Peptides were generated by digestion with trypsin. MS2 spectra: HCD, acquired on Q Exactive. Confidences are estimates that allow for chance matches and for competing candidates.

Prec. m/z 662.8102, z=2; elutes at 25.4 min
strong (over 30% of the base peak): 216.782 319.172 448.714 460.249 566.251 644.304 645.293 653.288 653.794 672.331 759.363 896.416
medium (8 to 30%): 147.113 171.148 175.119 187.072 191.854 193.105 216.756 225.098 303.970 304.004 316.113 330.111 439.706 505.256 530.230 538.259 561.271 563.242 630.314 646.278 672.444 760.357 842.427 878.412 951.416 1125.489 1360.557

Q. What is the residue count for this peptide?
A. It contains 12 residues.

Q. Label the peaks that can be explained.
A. y7 at 759.363, y8 at 896.416, y6 at 672.331, y8++ at 448.714, b6 at 653.288, y4 at 460.249, b5 at 566.251, b3 at 316.113, b2 at 187.072, y1 at 175.119, a5 at 538.259, int. HS at 225.098, y9++ at 505.256, y8-H2O++ at 439.706, y10-NH3++ at 561.271, y8-H2O at 878.412

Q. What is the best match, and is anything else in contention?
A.
- GEELHSPDEGVR 0.99